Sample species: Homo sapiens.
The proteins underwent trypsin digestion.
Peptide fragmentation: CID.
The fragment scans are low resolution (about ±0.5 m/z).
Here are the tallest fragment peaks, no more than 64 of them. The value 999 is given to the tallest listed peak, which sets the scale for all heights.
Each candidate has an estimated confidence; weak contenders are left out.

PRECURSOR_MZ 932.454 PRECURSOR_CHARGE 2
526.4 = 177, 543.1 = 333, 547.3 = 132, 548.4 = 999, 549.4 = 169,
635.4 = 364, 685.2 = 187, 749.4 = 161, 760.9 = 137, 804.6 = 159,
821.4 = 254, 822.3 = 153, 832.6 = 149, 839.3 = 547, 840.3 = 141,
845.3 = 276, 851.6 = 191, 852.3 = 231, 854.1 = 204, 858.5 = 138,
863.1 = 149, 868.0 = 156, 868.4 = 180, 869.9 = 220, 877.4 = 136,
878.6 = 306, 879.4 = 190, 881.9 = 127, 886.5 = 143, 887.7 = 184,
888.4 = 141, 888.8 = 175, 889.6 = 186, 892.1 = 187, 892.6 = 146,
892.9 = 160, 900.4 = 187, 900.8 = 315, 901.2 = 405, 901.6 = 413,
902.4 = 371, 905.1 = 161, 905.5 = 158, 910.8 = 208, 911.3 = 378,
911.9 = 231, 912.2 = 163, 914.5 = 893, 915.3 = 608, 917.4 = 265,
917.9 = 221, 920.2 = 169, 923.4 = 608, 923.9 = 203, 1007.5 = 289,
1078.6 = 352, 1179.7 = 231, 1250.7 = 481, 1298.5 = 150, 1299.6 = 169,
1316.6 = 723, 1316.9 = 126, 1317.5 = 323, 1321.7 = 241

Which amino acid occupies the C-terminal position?
K, lysine.

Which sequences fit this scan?
[Acetyl]-SGNGNAAATAEENSPK[TMTpro]
Reliability: 99%

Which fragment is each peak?
543.1 is b(6), 548.4 is y(2), 549.4 is y(2) iso1, 635.4 is y(3), 685.2 is b(8), 749.4 is y(4), 839.3 is b(10)-H2O or y(14)++, 868.0 is y(15)++, 878.6 is y(5), 923.4 is precursor-H2O++, 1007.5 is y(6), 1078.6 is y(7), 1179.7 is y(8), 1250.7 is y(9), 1298.5 is b(14)-H2O, 1316.6 is b(14), 1321.7 is y(10)